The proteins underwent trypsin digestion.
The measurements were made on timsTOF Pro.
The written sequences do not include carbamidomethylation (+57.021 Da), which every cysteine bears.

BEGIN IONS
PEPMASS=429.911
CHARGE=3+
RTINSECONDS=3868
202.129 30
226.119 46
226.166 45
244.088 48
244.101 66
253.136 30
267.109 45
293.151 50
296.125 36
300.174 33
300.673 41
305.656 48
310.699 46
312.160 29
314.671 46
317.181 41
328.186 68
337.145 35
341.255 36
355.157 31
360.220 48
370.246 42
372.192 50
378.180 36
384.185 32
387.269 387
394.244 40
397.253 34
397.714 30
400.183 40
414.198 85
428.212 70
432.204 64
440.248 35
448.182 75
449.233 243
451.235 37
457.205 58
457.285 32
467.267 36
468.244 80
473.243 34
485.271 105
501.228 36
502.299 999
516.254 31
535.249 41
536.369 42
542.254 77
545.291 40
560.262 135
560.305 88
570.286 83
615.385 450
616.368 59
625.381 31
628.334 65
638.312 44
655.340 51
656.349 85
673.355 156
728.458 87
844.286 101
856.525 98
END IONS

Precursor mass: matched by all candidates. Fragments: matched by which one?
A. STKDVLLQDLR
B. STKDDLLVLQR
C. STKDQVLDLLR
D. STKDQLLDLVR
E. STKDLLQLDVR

Answer: D
Compare the matched b and y ions: 3 for A, 3 for B, 5 for C, 10 for D and 5 for E.

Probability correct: 99%
Assignments:
b3: 317.181
int(DLV): 328.186
y3-NH3: 370.246
y3: 387.269
b4-H2O: 414.198
b4: 432.204
b8++: 451.235
y4-NH3: 485.271
y4: 502.299
b5-H2O: 542.254
b5: 560.262
y5: 615.385
b6-H2O: 655.340
b6: 673.355
y6: 728.458
y7: 856.525